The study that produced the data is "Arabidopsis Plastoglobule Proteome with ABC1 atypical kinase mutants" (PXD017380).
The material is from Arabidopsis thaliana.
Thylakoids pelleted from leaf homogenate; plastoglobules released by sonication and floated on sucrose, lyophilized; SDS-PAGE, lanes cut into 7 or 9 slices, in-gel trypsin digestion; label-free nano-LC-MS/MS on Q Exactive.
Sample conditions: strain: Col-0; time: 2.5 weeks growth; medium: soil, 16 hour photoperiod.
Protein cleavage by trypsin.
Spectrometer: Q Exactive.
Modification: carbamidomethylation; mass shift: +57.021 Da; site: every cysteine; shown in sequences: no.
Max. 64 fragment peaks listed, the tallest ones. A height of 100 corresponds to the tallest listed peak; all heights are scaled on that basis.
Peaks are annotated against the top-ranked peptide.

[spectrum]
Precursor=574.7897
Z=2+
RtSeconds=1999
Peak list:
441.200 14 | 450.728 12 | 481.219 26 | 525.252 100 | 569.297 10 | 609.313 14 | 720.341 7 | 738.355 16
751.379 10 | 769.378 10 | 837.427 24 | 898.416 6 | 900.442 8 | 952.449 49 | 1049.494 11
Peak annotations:
481.219 y4
609.313 y5 +K
738.355 y6 +E
837.427 y7 +V
952.449 y8 +D
1049.494 y9 +P
525.252 y9++
720.341 y6-H2O
441.200 PDVE internal
569.297 PDVEK internal
ID: VPDVEKPSFM (prob. 0.99)
Mods: none
Elemental formula: C52H81N11O16S
Intensity explained: 86%
Bond coverage: 6 of 9
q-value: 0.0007
Protein match: F9L1.8 protein (FNRL, Q9XI55)
Protein positions: 101-110
Neutral mass: 1147.565 Da
Termini: one end was not made by the enzyme
Residues the ladder does not order: P7-M10